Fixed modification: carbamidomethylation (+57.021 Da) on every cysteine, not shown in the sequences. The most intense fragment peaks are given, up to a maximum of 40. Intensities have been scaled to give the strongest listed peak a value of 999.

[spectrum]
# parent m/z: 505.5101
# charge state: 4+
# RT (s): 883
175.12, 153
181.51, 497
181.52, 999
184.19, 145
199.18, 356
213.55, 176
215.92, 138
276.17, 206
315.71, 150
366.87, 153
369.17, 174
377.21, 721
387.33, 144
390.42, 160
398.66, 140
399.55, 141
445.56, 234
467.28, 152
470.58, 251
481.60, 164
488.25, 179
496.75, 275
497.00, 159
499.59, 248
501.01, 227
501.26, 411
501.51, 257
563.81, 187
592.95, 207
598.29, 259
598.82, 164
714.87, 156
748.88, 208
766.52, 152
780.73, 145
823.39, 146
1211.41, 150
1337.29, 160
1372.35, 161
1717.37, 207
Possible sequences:
  LINHM[Oxidation]IHIHASSGSQTTR [0.90]
Mods: oxidation on M5
Chemical formula: C84H139N29O27S
Theoretical neutral mass: 2018.0116 Da
Mass error: -0.1 ppm
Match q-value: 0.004
Peaks accounted for: 175.12 is y1, 276.17 is y2, 377.21 is y3, 823.39 is y8, 598.29 is y16^3, 598.82 is b10^2, 399.55 is b10^3, 488.25 is y4-NH3, 748.88 is b14-H2O^2, 199.18 is a2, 501.01 is p-H2O^4, 501.26 is p-NH3^4, 501.51 is p-NH3^4 isotope

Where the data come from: Organism(s): Chlamydomonas reinhardtii. Conditions of this sample: strain: CC-4422 (dhc1b-3, mt+); genotype: dhc1b-3 temperature-sensitive dynein-2 heavy chain mutant; material: cilia; treatment: 34 °C for 10 hours, in situ DSSO cross-linking; medium: Tris-acetate-phosphate (TAP); extract: DSSO cross-linked peptides, size exclusion chromatography fraction; fraction: SEC C4. The protease used was trypsin. Instrument | Orbitrap Eclipse.